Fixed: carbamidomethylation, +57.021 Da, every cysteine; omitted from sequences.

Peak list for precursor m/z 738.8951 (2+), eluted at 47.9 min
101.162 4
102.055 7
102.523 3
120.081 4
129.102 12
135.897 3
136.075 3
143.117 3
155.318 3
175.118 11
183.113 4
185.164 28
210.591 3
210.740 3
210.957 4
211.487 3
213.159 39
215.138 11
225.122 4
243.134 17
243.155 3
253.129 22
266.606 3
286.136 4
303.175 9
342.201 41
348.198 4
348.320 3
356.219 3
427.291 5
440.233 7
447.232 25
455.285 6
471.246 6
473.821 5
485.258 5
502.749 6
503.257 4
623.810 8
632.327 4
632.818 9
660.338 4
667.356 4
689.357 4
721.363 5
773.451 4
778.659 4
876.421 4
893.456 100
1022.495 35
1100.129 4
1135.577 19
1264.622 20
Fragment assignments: 893.46 y(7), 342.20 b(3), 213.16 b(2), 1022.50 y(8), 185.16 a(2), 447.23 y(7)++, 1264.62 y(10), 1135.58 y(9), 243.13 internal LE, 175.12 y(1), 215.14 internal LE-CO, 632.82 y(10)++, 303.18 y(2), 623.81 y(10)-H2O++, 440.23 y(3), 102.06 E immonium, 502.75 y(8)-H2O++, 455.29 b(4), 485.26 internal LEIE, 427.29 a(4), 689.36 y(11)++, 667.36 y(5), 225.12 internal LE-H2O, 876.42 y(7)-NH3, 356.22 internal LEI
What it could be:
1) VLEIEPEQVHQR [near certain, 99%]
Modified residues: none
Mass error: +1.6 ppm
Share of listed intensity explained: 76%
Cleavages seen: 9 of 11
Source protein: fructose-bisphosphatase (AXG93_2015s1180, A0A176W444)
Neutral mass: 1475.776 Da

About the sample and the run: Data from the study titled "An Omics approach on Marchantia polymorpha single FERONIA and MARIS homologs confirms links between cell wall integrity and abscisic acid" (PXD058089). This one is from Marchantia polymorpha. Digestion: trypsin. Acquisition details: instrument Q Exactive Plus, fragmentation HCD.